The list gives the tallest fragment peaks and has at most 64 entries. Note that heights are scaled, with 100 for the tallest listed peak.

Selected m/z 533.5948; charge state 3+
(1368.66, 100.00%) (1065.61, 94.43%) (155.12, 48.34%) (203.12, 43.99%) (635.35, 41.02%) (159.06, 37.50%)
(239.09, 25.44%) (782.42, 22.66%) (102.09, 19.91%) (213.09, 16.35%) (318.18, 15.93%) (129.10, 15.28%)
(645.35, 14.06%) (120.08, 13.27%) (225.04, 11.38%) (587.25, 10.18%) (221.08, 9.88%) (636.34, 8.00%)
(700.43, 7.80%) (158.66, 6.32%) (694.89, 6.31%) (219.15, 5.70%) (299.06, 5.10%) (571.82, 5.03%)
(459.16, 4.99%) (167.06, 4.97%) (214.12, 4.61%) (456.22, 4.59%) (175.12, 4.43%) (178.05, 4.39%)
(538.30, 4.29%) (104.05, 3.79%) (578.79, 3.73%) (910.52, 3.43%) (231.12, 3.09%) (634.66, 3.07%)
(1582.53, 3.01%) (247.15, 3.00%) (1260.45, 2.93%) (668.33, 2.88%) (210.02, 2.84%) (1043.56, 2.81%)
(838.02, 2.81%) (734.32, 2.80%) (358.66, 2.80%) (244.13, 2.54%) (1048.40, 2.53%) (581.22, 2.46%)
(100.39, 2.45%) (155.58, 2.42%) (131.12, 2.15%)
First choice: VMPDMDKFPYTVR 0.99
Monoisotopic mass: 1597.7633 Da
Error: -0.4 ppm
Intensity explained: 41%
Backbone bonds with an ion: 7 of 12
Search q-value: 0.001
From protein: Polyribonucleotide nucleotidyltransferase (pnp, Q8X9M3)
Location: 414-426
Organism: Escherichia coli
Residues whose order the peaks leave open: V1-M2, P3-D4, M5-D6, Y10-V12
Labelled peaks: imm. M at 104.05 | imm. F at 120.08 | y1 at 175.12 | a2 at 203.12 | b2 at 231.12 | y5^2+ at 318.18 | int. PDMD at 459.16 | y4 at 538.30 | y9^2+ at 578.79 | int. PDMDK at 587.25 | y5 at 635.35 | int. PDMDKF at 734.32 | y6 at 782.42 | y7 at 910.52 | y11 at 1368.66

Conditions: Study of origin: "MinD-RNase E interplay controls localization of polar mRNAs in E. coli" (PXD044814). The sample derives from Escherichia coli. Cleavage enzyme: trypsin. The measurements were made on Q Exactive Plus. These are deconvoluted peaks, so an ion of higher charge, the precursor included, can appear at its 1+ m/z.